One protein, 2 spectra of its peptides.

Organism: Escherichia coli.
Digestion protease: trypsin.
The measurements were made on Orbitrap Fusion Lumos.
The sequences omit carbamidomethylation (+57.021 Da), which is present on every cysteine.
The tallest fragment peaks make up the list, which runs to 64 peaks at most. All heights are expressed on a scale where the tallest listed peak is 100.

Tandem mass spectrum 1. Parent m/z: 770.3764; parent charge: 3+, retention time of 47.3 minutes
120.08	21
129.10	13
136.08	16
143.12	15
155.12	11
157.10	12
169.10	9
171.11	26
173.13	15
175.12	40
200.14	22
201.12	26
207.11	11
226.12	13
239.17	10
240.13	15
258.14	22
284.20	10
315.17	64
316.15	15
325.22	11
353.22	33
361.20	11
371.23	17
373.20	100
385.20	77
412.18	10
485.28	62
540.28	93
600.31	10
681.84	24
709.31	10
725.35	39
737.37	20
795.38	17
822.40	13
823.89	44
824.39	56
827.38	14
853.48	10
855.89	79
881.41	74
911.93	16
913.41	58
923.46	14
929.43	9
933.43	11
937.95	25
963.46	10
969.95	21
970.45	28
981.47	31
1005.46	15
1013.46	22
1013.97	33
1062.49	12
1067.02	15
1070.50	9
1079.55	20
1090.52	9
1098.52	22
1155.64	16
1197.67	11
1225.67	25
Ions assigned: y(1) at 175.12, y(4) at 485.28, y(5) at 600.31, y(6) at 737.37, y(8) at 1079.55, y(8)^2 at 540.28, y(11)^2 at 681.84, y(12)^2 at 725.35, y(14)^2 at 827.38, y(15)^2 at 855.89, y(16)^2 at 913.41, y(17)^2 at 969.95, y(18)^2 at 1013.46, y(20)^2 at 1098.52, b(2) at 171.11, b(3) at 284.20, b(4) at 371.23, y(14)-64^2 at 795.38, y(15)-64^2 at 823.89, y(16)-64^2 at 881.41, y(17)-64^2 at 937.95, y(18)-64^2 at 981.47, b(4)-18 at 353.22, b(10)-18 at 929.43, a(2) at 143.12, int GLS-18 at 240.13, int GLS at 258.14, int SLD at 316.15, y(15)-64^2 isotope at 824.39, y(17)^2 isotope at 970.45, y(18)^2 isotope at 1013.97
Top hit: IGLSLDGGM[+15.9949]SPADWRHDVNPR
Probability correct: 0.99

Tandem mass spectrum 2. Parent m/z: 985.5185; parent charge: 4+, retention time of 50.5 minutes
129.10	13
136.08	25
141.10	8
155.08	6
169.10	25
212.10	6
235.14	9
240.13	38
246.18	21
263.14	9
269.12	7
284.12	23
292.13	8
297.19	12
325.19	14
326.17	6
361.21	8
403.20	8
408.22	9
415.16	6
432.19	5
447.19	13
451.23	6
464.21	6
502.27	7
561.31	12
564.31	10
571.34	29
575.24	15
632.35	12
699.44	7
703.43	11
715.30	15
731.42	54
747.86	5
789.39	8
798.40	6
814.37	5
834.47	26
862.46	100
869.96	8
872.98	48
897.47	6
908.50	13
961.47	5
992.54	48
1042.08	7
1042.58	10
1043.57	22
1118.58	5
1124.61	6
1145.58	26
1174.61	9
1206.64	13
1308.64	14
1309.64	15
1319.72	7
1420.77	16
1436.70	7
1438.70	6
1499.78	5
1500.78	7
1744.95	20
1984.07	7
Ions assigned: y(2) at 246.18, y(3) at 361.21, y(5) at 571.34, y(6) at 699.44, y(10) at 1043.57, y(11) at 1206.64, y(12) at 1319.72, y(13) at 1420.77, y(17) at 1744.95, y(17)^2 at 872.98, y(18)^2 at 908.50, y(20) at 1984.07, y(20)^2 at 992.54, y(21)^2 at 1042.08, b(4) at 561.31, b(5) at 632.35, b(6) at 731.42, b(7) at 862.46, b(10) at 1145.58, b(11) at 1308.64, b(12) at 1436.70, y(1)-18 at 129.10, a(6) at 703.43, a(7) at 834.47, int PA-28 at 141.10, int PG at 155.08, int PA at 169.10, int PGG at 212.10, int VY-28 at 235.14, int PAA at 240.13, int VY at 263.14, int PGE at 284.12, int QY at 292.13, int PGGI at 325.19, int PID at 326.17, int MPGE at 415.16, int PGEY at 447.19, int PAAPGG at 451.23, int PGEYQ at 575.24, immonium Y at 136.08, y(21)^2 isotope at 1042.58, b(11) isotope at 1309.64
Top hit: RQYIAVMPGEYQGTVYVPAAPGGITLYGTGEKPIDVK
Probability correct: 0.99

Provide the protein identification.
Putative acyl-CoA thioester hydrolase YbhC (ybhC, P46130).

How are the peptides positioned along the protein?
RQYIAVMPGEYQGTVYVPAAPGGITLYGTGEKPIDVK (112-148), IGLSLDGGMSPADWRHDVNPR (149-169).

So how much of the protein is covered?
The peptides cover 58 of the 427 residues, i.e. 14%.